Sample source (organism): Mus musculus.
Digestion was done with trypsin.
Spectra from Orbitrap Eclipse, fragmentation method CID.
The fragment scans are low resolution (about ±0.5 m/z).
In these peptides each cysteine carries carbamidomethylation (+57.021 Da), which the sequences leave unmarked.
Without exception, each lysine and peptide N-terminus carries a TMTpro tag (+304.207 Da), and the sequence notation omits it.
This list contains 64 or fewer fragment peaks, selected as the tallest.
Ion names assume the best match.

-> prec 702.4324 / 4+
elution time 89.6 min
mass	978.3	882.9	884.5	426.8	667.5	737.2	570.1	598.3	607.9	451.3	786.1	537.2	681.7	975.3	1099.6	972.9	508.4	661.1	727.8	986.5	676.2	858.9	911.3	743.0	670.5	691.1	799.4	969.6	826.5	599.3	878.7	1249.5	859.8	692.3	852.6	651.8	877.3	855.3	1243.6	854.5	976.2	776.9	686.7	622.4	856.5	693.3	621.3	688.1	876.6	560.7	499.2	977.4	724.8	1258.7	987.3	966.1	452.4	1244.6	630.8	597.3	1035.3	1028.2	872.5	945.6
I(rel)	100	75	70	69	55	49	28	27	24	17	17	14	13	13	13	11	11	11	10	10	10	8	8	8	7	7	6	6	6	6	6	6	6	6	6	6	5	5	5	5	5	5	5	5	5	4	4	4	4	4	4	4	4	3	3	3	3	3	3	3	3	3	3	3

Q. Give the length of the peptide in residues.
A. 13 amino acid residues.

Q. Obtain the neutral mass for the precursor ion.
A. 2805.700 Da, from (m/z − 1.00728) × 4.

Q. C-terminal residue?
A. Lysine, written K.

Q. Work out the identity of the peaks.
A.
y1 451.3
y2 598.3
y4 826.5
y5 986.5
y6 1099.6
y9 2+ 872.5
y11 2+ 978.3
b2 852.6
b2 2+ 426.8
b6 3+ 537.2
b7 2+ 854.5
b7 3+ 570.1
b8 2+ 911.3
b8 3+ 607.9
b9 3+ 661.1
b11 3+ 737.2
b12 3+ 786.1
y1 isotope 452.4
y2 isotope 599.3
y5 isotope 987.3

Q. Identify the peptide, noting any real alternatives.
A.
* KDPNKLVLCEVFK	99%

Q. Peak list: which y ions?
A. y1, y2, y4, y5, y6, y9 and y11.

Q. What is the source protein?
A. Glutamine synthetase (Glul, P15105), residues 91 to 103.